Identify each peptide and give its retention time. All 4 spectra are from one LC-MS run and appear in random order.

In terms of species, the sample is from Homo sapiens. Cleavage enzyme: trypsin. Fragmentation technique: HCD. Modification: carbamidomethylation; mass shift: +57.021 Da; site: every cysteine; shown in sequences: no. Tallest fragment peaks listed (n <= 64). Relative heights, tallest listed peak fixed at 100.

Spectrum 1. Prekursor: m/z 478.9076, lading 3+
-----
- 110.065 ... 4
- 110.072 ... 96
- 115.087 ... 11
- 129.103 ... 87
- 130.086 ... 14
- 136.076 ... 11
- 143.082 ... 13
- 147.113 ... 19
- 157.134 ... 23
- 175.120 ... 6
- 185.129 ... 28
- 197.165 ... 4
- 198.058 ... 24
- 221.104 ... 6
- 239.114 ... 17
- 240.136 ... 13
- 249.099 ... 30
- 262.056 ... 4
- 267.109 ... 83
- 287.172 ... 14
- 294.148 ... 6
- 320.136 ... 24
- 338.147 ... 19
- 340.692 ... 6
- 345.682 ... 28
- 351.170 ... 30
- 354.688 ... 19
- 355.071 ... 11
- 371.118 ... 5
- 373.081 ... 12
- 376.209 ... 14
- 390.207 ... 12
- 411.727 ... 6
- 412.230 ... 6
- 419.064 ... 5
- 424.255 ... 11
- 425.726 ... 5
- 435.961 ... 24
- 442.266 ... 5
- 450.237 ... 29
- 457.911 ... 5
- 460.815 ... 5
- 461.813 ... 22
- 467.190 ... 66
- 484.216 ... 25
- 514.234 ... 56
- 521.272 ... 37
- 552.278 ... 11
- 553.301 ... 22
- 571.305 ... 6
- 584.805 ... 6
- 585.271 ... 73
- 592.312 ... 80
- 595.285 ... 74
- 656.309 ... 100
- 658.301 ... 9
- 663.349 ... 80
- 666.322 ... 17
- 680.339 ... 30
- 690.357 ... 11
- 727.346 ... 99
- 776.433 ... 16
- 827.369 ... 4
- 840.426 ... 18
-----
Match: HEAEKLAAAYGM(+15.99)K - high, 99%
Assigned peaks:
147.113,y1
294.148,y2
351.170,y3
514.234,y4
585.271,y5
656.309,y6
727.346,y7
840.426,y8
584.805,y11^2
267.109,b2
338.147,b3
467.190,b4
595.285,b5
354.688,b6^2
390.207,b7^2
425.726,b8^2
129.103,y1-18
130.086,y1-17
287.172,y3-64
450.237,y4-64
521.272,y5-64
592.312,y6-64
663.349,y7-64
776.433,y8-64
249.099,b2-18
320.136,b3-18
690.357,b6-18
345.682,b6-18^2
239.114,a2
115.087,AA-28 internal
143.082,AA internal
157.134,LA-28 internal
185.129,LA internal
442.266,AEKL internal
110.072,immonium H
136.076,immonium Y
RT: 27.9 min

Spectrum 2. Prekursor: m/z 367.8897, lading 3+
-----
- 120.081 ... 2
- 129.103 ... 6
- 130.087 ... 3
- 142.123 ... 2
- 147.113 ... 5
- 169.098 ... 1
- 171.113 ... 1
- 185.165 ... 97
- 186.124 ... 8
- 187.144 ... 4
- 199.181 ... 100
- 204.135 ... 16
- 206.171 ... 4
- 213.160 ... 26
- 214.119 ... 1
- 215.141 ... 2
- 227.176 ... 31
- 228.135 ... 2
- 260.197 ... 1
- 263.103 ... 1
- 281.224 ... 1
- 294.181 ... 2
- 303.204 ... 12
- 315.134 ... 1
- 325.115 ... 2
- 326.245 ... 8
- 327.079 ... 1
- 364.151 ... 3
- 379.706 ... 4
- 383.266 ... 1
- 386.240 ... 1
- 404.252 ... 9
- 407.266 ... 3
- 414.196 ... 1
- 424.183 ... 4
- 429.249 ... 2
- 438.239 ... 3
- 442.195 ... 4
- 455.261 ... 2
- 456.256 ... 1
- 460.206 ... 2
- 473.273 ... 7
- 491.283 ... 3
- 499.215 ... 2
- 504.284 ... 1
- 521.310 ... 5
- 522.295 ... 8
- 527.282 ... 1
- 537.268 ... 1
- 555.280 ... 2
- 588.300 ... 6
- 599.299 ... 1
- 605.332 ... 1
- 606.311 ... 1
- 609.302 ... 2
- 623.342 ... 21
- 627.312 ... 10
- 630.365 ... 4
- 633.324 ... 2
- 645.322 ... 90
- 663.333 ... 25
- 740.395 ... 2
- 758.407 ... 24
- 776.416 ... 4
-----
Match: LIVIGDSTVGK - high, 99%
Assigned peaks:
147.113,y1
204.135,y2
303.204,y3
404.252,y4
491.283,y5
606.311,y6
663.333,y7
776.416,y8
227.176,b2
326.245,b3
129.103,y1-18
130.087,y1-17
186.124,y2-18
386.240,y4-18
473.273,y5-18
588.300,y6-18
645.322,y7-18
758.407,y8-18
379.706,y8-18^2
199.181,a2
171.113,IG internal
185.165,IV-28 internal
213.160,IV internal
383.266,IVIG internal
RT: 36.9 min

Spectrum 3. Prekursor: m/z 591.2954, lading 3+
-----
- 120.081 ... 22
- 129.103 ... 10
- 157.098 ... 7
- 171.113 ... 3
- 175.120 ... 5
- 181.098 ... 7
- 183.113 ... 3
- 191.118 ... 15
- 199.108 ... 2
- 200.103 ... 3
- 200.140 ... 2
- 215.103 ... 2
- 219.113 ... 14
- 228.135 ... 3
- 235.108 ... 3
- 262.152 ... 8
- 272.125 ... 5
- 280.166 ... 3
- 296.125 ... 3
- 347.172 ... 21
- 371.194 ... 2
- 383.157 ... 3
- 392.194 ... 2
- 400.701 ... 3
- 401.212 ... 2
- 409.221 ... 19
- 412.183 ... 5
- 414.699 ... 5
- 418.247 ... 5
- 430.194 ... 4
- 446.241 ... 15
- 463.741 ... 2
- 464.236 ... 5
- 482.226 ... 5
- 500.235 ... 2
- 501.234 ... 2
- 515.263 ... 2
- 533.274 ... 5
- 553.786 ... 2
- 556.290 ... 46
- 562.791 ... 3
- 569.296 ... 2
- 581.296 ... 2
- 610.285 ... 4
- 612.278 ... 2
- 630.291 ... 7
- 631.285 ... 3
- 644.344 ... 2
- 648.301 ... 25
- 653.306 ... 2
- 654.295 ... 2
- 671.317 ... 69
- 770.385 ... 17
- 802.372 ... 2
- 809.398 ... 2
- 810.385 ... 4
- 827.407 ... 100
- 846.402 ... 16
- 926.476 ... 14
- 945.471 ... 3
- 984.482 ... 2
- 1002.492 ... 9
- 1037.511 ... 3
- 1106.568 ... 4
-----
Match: FAQVSDPTVGVDFFSR - high, 99%
Assigned peaks:
175.120,y1
262.152,y2
409.221,y3
556.290,y4
671.317,y5
770.385,y6
827.407,y7
926.476,y8
463.741,y8^2
562.791,y10^2
219.113,b2
347.172,b3
446.241,b4
533.274,b5
648.301,b6
846.402,b8
945.471,b9
1002.492,b10
392.194,y3-17
653.306,y5-18
654.295,y5-17
809.398,y7-18
810.385,y7-17
1106.568,y10-18
553.786,y10-18^2
515.263,b5-18
630.291,b6-18
984.482,b10-18
191.118,a2
418.247,a4
129.103,VG-28 internal
157.098,VG internal
171.113,PT-28 internal
181.098,PT-18 internal
199.108,PT internal
200.103,AQ internal
200.140,QV-28 internal
215.103,VD internal
228.135,QV internal
235.108,FS internal
272.125,GVD internal
371.194,VGVD internal
430.194,QVSD internal
569.296,PTVGVD internal
120.081,immonium F
RT: 52.4 min

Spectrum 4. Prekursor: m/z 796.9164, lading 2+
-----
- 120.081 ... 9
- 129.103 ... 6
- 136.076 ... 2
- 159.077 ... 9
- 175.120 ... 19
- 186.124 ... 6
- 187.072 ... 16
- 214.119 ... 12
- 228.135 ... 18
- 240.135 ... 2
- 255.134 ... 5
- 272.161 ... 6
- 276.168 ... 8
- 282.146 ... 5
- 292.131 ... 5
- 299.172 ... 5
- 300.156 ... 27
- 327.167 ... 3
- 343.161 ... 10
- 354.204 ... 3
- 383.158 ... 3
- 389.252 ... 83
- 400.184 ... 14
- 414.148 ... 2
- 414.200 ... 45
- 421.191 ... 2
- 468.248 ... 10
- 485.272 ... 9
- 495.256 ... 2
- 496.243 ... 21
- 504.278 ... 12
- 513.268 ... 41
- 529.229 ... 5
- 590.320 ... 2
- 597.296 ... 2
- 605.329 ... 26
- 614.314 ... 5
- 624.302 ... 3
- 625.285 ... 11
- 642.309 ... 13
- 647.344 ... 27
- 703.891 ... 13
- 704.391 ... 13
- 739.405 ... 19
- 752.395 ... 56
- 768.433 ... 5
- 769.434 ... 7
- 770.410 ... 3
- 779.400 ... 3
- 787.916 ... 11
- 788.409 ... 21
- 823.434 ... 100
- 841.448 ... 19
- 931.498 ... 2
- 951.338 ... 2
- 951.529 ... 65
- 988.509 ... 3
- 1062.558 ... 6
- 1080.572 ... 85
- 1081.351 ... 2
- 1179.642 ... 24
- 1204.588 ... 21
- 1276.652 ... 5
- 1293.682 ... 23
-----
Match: DAINVEKAFTDLTR - high, 99%
Assigned peaks:
175.120,y1
276.168,y2
389.252,y3
504.278,y4
605.329,y5
752.395,y6
823.434,y7
951.529,y8
1080.572,y9
1179.642,y10
590.320,y10^2
1293.682,y11
647.344,y11^2
703.891,y12^2
739.405,y13^2
187.072,b2
300.156,b3
414.200,b4
513.268,b5
642.309,b6
770.410,b7
841.448,b8
988.509,b9
1204.588,b11
1062.558,y9-18
1276.652,y11-17
282.146,b3-18
495.256,b5-18
496.243,b5-17
624.302,b6-18
625.285,b6-17
159.077,a2
272.161,a3
485.272,a5
614.314,a6
787.916,p-18^2
788.409,p-17^2
186.124,NV-28 internal
214.119,NV internal
228.135,IN internal
299.172,AIN internal
343.161,NVE internal
120.081,immonium F
704.391,y12^2 iso1
RT: 53.0 min